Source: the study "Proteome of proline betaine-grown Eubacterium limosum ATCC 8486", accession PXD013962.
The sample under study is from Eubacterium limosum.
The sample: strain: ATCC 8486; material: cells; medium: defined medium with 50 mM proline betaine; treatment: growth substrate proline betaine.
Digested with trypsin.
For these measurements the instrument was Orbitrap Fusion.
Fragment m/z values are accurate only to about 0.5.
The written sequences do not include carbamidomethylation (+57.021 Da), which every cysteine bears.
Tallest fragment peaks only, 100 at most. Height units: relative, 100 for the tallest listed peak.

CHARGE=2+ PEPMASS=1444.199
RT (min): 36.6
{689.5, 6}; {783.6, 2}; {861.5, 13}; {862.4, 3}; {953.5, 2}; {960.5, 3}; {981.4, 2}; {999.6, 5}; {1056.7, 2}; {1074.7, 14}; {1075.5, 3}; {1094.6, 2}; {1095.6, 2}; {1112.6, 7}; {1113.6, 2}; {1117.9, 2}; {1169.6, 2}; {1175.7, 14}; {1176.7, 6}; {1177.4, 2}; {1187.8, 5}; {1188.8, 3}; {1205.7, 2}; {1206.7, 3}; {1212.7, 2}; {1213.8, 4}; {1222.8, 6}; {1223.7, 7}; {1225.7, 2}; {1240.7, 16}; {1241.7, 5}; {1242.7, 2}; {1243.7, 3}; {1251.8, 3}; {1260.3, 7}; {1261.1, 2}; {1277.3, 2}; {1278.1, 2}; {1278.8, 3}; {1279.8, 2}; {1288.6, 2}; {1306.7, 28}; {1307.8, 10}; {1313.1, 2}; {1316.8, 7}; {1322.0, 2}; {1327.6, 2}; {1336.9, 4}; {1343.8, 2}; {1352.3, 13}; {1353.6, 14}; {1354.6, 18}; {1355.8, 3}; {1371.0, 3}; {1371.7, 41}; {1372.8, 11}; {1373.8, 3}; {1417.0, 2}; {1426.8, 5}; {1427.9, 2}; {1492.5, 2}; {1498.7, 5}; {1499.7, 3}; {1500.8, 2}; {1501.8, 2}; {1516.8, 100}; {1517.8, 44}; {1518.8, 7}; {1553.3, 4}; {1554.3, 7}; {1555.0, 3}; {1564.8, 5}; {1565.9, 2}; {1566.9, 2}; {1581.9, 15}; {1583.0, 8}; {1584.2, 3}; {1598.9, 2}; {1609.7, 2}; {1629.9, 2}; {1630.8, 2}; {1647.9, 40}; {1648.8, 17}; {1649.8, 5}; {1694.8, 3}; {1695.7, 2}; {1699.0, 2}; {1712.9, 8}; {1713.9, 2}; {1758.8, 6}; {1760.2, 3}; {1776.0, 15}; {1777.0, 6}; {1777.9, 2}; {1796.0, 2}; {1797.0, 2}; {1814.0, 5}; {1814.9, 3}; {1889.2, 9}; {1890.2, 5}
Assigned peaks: 689.5: y6, 861.5: y8 +GD, 960.5: y9 +V, 1074.7: y10 +N, 1175.7: y11 +T, 1306.7: y12 +M, 1516.8: y14 +PI, 1647.9: y15 +M, 1776.0: y16 +Q, 1889.2: y17 +L, 1260.3: y23(2+), 1316.8: y24(2+) +L, 1352.3: y25(2+) +A, 783.6: b8, 999.6: b10 +TD, 1112.6: b11 +L, 1240.7: b12 +Q, 1371.7: b13 +M, 1581.9: b15 +PI, 1712.9: b16 +M, 1814.0: b17 +T, 1629.9: y15-18, 1094.6: b11-18, 1095.6: b11-17, 1223.7: b12-17, 1353.6: b13-18, 1354.6: b13-17, 1564.8: b15-17, 862.4: y8 13C, 1075.5: y10 13C, 1113.6: b11 13C, 1176.7: y11 13C, 1241.7: b12 13C, 1307.8: y12 13C, 1355.8: b13-17 13C, 1372.8: b13 13C, 1517.8: y14 13C, 1565.9: b15-17 13C, 1583.0: b15 13C, 1648.8: y15 13C, 1713.9: b16 13C, 1777.0: y16 13C, 1814.9: b17 13C, 1890.2: y17 13C
Peptide: LAALGQNDTDLQMPIMTNVGDEAWGVK
Match probability: 0.99
Modifications: none | Formula: C124H199N33O42S2 | Theoretical neutral mass: 2886.3892 Da | Explained intensity: 78% | Backbone bonds with an ion: 14 of 26 | Residues whose order the peaks leave open: L1-A2, G5-D8, T9-D10, P14-I15, G20-D21, E22-K27